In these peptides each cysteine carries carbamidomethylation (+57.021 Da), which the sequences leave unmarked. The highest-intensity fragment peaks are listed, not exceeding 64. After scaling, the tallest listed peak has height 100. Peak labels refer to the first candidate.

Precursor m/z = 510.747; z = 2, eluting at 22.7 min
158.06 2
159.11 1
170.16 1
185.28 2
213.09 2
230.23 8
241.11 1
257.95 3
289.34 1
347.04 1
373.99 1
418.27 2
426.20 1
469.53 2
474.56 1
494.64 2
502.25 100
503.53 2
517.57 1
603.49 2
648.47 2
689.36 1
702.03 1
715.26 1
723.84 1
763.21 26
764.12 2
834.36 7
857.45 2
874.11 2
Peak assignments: 418.27 y4; 648.47 y6 +MV; 763.21 y7 +D; 834.36 y8 +A; 257.95 b2 +WA; 230.23 a2; 764.12 y7 M+1
Candidate sequences:
- WADMVAAEK (almost certain)
Chemical formula: C45H69N11O14S
Calculated mass: 1019.4746 Da
Explained intensity: 27%
Cleavages seen: 4 of 8
From protein: Oligopeptide ABC transporter, substrate binding protein (oppA, F9UN51)
Taxon: Lactiplantibacillus plantarum
Residues whose order the peaks leave open: M4-V5, A6-K9

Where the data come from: Origin (species): Lactiplantibacillus plantarum WCFS1. Experimental condition: strain: WCFS1; material: culture supernatant proteins; medium: chemically defined medium; extract: TCA precipitation, SDS-PAGE gel slices; genotype: lgt deletion mutant; fraction: gel slice 5. Protein cleavage by trypsin. Fragmentation was carried out by CID, with LTQ Orbitrap as the instrument. Fragments were measured at unit resolution, so match them within 0.5 m/z.